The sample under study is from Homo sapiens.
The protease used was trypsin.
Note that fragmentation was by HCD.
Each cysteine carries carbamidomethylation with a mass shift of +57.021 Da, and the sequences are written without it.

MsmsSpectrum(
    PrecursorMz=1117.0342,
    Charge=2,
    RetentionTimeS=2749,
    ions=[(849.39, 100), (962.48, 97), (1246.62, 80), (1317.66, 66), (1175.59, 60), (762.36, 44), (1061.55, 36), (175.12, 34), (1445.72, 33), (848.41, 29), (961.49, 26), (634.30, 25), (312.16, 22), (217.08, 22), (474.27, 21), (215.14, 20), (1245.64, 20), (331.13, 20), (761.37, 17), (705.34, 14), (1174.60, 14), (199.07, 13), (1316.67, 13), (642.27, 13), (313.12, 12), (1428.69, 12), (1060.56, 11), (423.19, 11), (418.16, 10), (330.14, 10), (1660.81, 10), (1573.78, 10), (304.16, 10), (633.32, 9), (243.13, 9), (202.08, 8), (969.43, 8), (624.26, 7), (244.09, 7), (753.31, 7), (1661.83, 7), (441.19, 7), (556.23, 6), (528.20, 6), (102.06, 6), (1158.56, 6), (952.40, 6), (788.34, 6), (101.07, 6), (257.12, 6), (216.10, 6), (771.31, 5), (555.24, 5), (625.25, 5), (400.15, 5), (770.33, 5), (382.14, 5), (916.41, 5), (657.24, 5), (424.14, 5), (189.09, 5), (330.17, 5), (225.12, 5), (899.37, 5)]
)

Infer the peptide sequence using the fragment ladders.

Converting the precursor at m/z 1117.0342 (2+) to neutral mass gives 2232.054 Da.

y fragments, read from the C-terminus, starting with one water and one proton (19.018):
y1 175.12: +156.10 = R
y2 304.16: +129.04 = a gap consistent with E
y4 474.27: +170.11 = perhaps A + V, or G + L/I (order unknown)
y5 634.30: +160.03 = C(+57.02)
y6 705.34: +71.04 = A
y7 762.36: +57.02 = G
y8 849.39: +87.03 = S
y9 962.48: +113.09 = L/I
y10 1061.55: +99.07 = V
y11 1175.59: +114.04 = N
y12 1246.62: +71.03 = A
y13 1317.66: +71.04 = A
y14 1445.72: +128.06 = Q
y15 1573.78: +128.06 = Q
y16 1660.81: +87.03 = S
Gap between the last y ion and the whole peptide (MH+): 572.25 = an unresolved gap

b ions in order from the N-terminus, measured from a proton (1.007):
b2 243.13: +242.12 = perhaps E + L/I, or K + N (order unknown)
b3 330.17: +87.04 = S
b? 788.34: +458.17 = an unresolved gap
b? 916.41: +128.07 = Q

From b 330.17, y 1660.81 and the neutral mass: 243.09 = perhaps D + Q, or E + N, or G + W (order unknown)

Combined: [gap 242.12]S[gap 243.09]SQQAANVLSGAC[gap 170.11][gap 129.04]R. These steps give only the mass of each gap. Any L could be I.

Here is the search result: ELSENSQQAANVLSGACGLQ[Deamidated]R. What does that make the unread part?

EL accounts for the 242.12 gap (calc. 242.127).
EN accounts for the 243.09 gap (calc. 243.086).
GL accounts for the 170.11 gap (calc. 170.106).
Q[Deamidated] accounts for the 129.04 gap (calc. 129.043).
Total: 2232.044 Da calculated, 2232.054 Da from the precursor.

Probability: 0.99
Peaks accounted for: imm Q = 101.07 | a1 = 102.06 | y1 = 175.12 | internal-SE-CO = 189.09 | internal-SE-H2O = 199.07 | internal-NS = 202.08 | a2 = 215.14 | internal-SQ = 216.10 | internal-SE = 217.08 | b2-H2O = 225.12 | b2 = 243.13 | internal-EN = 244.09 | internal-QQ = 257.12 | y2 = 304.16 | b3-H2O = 312.16 | internal-SEN-H2O = 313.12 | internal-NSQ = 330.14 | b3 = 330.17 | internal-SEN = 331.13 | internal-SENS = 418.16 | b4-H2O = 441.19 | y4 = 474.27 | b5-H2O = 555.24 | b5-NH3 = 556.23 | y5 = 634.30 | b6-H2O = 642.27 | y6 = 705.34 | y7 = 762.36 | b7-H2O = 770.33 | b7-NH3 = 771.31 | b7 = 788.34 | y8 = 849.39 | b8-NH3 = 899.37 | b8 = 916.41 | y9 = 962.48 | b9-H2O = 969.43 | y10 = 1061.55 | y11-NH3 = 1158.56 | y11 = 1175.59 | y12 = 1246.62 | y13 = 1317.66 | y14-NH3 = 1428.69 | y14 = 1445.72 | y15 = 1573.78 | y16 = 1660.81